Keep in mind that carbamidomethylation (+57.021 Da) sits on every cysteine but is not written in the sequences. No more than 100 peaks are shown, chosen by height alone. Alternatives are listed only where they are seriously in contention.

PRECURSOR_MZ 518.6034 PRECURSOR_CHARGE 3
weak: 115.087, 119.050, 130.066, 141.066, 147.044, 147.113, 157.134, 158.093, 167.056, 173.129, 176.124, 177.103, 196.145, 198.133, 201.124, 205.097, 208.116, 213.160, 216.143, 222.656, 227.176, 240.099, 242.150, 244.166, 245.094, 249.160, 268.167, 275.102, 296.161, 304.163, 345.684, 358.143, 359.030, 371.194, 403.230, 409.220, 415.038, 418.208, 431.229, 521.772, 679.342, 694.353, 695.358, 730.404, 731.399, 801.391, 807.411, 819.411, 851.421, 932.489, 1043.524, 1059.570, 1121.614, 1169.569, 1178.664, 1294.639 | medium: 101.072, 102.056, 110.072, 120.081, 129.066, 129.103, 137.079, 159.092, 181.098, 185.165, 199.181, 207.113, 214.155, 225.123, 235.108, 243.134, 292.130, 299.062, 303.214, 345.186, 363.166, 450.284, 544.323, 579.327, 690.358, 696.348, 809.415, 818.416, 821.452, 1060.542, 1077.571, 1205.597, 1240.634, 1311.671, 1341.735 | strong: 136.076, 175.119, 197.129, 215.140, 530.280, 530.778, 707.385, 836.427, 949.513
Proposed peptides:
- ELAYQIEQEFKR - 0.99
Elemental formula: C70H108N18O22
Precursor error: -0.1 ppm
Share of listed intensity explained: 71%
Cleavages seen: 10 of 11
Source protein: RNA helicase (Tb10.70.7730, Q38CI6)
Stretches of unproven order: E1-L2
Assigned peaks: 175.119 (y1); 303.214 (y2); 450.284 (y3); 579.327 (y4); 707.385 (y5); 836.427 (y6); 949.513 (y7); 1077.571 (y8); 1240.634 (y9); 1311.671 (y10); 243.134 (b2); 158.093 (y1-NH3); 345.684 (y5-NH3^2); 818.416 (y6-H2O); 932.489 (y7-NH3); 1059.570 (y8-H2O); 1060.542 (y8-NH3); 530.280 (y8-H2O^2); 1294.639 (y10-NH3); 225.123 (b2-H2O); 296.161 (b3-H2O); 102.056 (a1); 215.140 (a2); 207.113 (internal AY-CO); 214.155 (internal QI-CO); 235.108 (internal AY); 242.150 (internal QI); 292.130 (internal YQ); 363.166 (internal AYQ); 371.194 (internal QIE); 101.072 (immonium Q); 120.081 (immonium F); 136.076 (immonium Y); 137.079 (immonium Y M+1); 176.124 (y1 M+1); 208.116 (internal AY-CO M+1); 216.143 (a2 M+1); 530.778 (y8-H2O^2 M+1)

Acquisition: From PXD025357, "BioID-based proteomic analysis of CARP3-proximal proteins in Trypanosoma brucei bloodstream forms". In terms of species, the sample is from Trypanosoma brucei. Sample details: material: cells; time: bloodstream form. Proteins were subjected to digestion with trypsin. Source instrument: Q Exactive. The software merged each recognised isotope cluster into one peak at charge 1.